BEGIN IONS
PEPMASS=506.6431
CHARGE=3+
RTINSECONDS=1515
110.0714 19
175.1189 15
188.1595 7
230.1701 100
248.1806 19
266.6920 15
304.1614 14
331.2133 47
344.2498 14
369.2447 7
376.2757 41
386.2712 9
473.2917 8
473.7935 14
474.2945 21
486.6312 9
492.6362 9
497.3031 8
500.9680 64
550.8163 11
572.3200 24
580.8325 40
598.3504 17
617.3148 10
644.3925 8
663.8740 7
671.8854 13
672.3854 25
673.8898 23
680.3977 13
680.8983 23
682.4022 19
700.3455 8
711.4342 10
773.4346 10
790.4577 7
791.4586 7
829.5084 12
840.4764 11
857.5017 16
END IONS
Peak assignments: {"y1": 376.2757, "y2(2+)": 266.6920, "y3(2+)": 331.2133, "y4": 790.4577, "b1": 386.2712, "b5": 857.5017, "y3-NH3": 644.3925, "y4-NH3": 773.4346, "b2-NH3": 497.3031, "b3-NH3": 598.3504, "b4-NH3": 711.4342, "b5-NH3": 840.4764, "a5": 829.5084, "precursor-NH3(3+)": 500.9680, "whole tag": 230.1701}
Interpretation: [TMT6plex]-RQTIEERK[TMT6plex]
Estimated confidence: 0.99
Molecular formula: C59[13C]8H118N18[15N]2O19; Theoretical neutral mass: 1516.9091 Da; Mass error: -1.1 ppm; Explained intensity: 50%; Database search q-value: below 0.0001; Source protein: Eukaryotic translation initiation factor 3 subunit A (Eif3a, P23116); Position in protein: 572-579; Taxon: Mus musculus; Precursor neutral mass: 1516.907 Da; Residues the ladder does not order: Q2-I4

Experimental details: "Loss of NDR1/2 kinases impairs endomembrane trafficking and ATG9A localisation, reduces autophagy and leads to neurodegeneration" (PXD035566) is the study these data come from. The origin of the sample is Mus musculus. Sample conditions: strain: C57BL/6J background; material: hippocampus; time: postnatal day 20; extract: total proteome (phospho-enrichment flow-through), high-pH reversed-phase fraction; tmt mix: 5 control and 5 Ndr1/2 double knockout hippocampi; fraction: high-pH fraction 4. Proteolytic enzyme: trypsin. MS2 spectra: HCD, acquired on Orbitrap Eclipse.